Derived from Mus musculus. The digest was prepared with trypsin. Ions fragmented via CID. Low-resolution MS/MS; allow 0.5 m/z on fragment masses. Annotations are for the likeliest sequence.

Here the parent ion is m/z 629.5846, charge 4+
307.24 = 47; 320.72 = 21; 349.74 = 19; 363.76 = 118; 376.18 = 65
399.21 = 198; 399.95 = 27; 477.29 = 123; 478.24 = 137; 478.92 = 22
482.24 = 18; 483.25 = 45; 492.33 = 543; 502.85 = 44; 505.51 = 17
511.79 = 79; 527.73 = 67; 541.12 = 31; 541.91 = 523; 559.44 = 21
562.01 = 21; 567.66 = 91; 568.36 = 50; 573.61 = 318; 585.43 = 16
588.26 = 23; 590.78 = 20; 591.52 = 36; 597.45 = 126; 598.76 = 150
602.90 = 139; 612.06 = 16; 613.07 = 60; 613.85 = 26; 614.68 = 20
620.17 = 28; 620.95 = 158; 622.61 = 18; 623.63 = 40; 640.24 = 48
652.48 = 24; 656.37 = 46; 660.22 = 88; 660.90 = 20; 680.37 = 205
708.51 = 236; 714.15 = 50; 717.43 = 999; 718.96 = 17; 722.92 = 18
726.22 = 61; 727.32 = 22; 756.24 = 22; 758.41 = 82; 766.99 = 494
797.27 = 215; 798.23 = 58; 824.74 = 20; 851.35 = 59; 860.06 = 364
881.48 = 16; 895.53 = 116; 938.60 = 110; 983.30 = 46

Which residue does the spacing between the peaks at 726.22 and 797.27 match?
For a gap of 71.05, the match is alanine (A), with residue mass 71.04.

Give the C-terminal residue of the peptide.
K, lysine.

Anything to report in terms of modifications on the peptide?
Yes, the following: a TMT 6/10/11-plex tag on the N-terminus and a TMT 6/10/11-plex tag on K17.

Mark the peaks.
y1 +K[TMT6plex]	376.18
y2 +T	477.29
y3 +Y	640.24
y8²⁺	602.90
y9²⁺ +D	660.22
y10²⁺ +N	717.43
y11²⁺ +V	766.99
y12²⁺ +W	860.06
y12³⁺	573.61
y13²⁺ +A	895.53
y13³⁺	597.45
b4	726.22
b4²⁺	363.76
b5 +A	797.27
b5²⁺	399.21
b6 +W	983.30
b6²⁺	492.33
b7²⁺ +V	541.91
b8²⁺ +N	598.76
b9²⁺ +D	656.37
b14²⁺	938.60
b15³⁺ +Y	680.37
y11-NH3²⁺ or y11-H2O²⁺	758.41
b4 M+1	727.32
b5 M+1	798.23

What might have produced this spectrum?
[TMT6plex]-HDMLAWVNDSLHLNYTK[TMT6plex]
Probability: 99%